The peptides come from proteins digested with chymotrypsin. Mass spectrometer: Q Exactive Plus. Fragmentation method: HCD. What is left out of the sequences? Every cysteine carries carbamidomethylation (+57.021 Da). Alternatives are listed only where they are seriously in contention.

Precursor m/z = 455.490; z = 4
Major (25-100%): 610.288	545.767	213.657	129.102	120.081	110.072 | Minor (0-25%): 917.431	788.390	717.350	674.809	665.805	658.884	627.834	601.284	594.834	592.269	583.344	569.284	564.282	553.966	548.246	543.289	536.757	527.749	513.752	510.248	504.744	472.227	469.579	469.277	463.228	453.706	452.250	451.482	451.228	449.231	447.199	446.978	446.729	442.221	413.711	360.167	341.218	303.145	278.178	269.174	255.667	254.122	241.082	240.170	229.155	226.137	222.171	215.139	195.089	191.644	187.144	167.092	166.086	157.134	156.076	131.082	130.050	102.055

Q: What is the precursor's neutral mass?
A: Applying (m/z − 1.00728) × 4 yields 1817.931 Da.

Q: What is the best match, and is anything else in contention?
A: KKTLEEAIRSDTSGHF, 99%

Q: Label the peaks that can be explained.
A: 102.055: immonium E | 110.072: immonium H | 120.081: immonium F | 129.102: b(2)(2+) | 166.086: y(1) | 167.092: int GH-CO | 187.144: int TL-CO | 195.089: int GH | 215.139: int TL | 240.170: b(2)-NH3 | 303.145: y(2) | 341.218: b(3)-NH3 | 360.167: y(3) | 447.199: y(4) | 451.228: parent-NH3(4+) | 451.482: parent-NH3(4+)+i | 453.706: y(8)(2+) | 510.248: y(9)(2+) | 536.757: y(10)-H2O(2+) | 545.767: y(10)(2+) | 548.246: y(5) | 564.282: y(15)(3+) | 583.344: b(5)-NH3 | 601.284: y(11)-H2O(2+) | 610.288: y(11)(2+) | 627.834: b(11)-NH3(2+) | 665.805: y(12)-H2O(2+) | 674.809: y(12)(2+)

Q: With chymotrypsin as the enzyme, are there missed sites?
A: 1, located after L4.

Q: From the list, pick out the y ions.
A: y1, y2, y3, y4, y5, y8, y9, y10, y11, y12 and y15.

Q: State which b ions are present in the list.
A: b2.

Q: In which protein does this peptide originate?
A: Annexin A11 (ANXA11, P50995), residues 319 to 334.